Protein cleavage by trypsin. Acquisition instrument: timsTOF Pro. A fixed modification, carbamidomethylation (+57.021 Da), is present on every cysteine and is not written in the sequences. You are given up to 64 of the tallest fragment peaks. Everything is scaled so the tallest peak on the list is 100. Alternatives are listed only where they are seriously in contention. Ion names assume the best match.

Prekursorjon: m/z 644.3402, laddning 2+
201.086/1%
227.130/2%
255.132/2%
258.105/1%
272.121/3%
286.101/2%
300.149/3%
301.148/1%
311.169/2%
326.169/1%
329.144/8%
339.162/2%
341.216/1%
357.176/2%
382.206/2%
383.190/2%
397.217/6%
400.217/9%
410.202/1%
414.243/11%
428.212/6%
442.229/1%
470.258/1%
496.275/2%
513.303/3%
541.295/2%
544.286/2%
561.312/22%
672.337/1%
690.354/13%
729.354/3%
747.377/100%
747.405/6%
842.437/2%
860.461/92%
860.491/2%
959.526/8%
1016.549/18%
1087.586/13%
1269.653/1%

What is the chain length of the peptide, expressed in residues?
Its length is 13 residues.

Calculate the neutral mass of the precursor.
From (m/z − 1.00728) × 2 we get 1286.666 Da.

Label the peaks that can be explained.
201.086	b2
258.105	int. EAG
272.121	b3
301.148	a4
329.144	b4
341.216	int. AGVL
357.176	int. EAGV
397.217	y4-17
400.217	a5
410.202	b5-18
414.243	y4
428.212	b5
513.303	a6
541.295	b6
544.286	y5-17
561.312	y5
672.337	y6-18
690.354	y6
747.377	y7
860.461	y8
959.526	y9
1016.549	y10
1087.586	y11

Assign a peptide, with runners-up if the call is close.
{"AEAGVLGEFPAAR": "99%"}

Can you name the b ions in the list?
b2, b3, b4, b5 and b6.